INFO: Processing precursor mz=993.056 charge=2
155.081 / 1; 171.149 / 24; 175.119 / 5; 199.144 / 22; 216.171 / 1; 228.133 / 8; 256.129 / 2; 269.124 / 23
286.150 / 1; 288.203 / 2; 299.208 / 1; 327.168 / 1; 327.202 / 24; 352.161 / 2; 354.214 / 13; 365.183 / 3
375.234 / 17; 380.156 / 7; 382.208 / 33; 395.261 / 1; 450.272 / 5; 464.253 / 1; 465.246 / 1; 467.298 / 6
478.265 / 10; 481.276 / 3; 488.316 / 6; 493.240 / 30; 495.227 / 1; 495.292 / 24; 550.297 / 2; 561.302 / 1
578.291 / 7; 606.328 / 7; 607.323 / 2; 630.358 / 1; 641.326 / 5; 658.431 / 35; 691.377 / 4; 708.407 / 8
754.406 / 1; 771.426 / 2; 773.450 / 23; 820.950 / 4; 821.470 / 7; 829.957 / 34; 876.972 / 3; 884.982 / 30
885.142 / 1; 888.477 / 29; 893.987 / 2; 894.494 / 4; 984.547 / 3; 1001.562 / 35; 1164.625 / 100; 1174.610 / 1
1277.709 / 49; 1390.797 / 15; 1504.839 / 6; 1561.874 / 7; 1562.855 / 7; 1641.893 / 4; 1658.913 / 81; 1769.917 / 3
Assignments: internal PG = 155.081 | a2 = 171.149 | y1 = 175.119 | b2 = 199.144 | internal VQ = 228.133 | internal PGN = 269.124 | y2 = 288.203 | a3 = 299.208 | b3 = 327.202 | y3 = 375.234 | internal VQPG = 382.208 | b5-NH3 = 464.253 | b5 = 481.276 | y4 = 488.316 | internal PGNLI = 495.292 | b6-NH3 = 578.291 | y11-H2O++ = 630.358 | b7-NH3 = 691.377 | b7 = 708.407 | y7 = 773.450 | y15-H2O++ = 820.950 | y15++ = 829.957 | y16-H2O++ = 884.982 | y8 = 888.477 | y16++ = 893.987 | y16++ M+1 = 894.494 | b9 = 984.547 | y9 = 1001.562 | y10 = 1164.625 | y11 = 1277.709 | y12 = 1390.797 | y13 = 1504.839 | y15-NH3 = 1641.893 | y15 = 1658.913
Leading candidate: VVQPGNLIYIDDGLISLR (almost certain, 99%)
Modifications: none
Molecular formula: C90H149N23O27
Calculated mass: 1984.0993 Da
Intensity explained: 79%
Backbone bonds with an ion: 13 of 17
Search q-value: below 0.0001
Protein match: Pyruvate kinase (NEZAVI_LOCUS10826, A0A9P0MR38)
Location: 174-191
Observed mass: 1984.097 Da

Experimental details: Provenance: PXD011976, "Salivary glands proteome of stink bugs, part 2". Sample species: Nezara viridula. The sample: material: salivary glands; sex and stage: mature female; extract: soluble protein extract, trypsin digest. The proteins were cleaved with trypsin. Data acquired on Q Exactive Plus.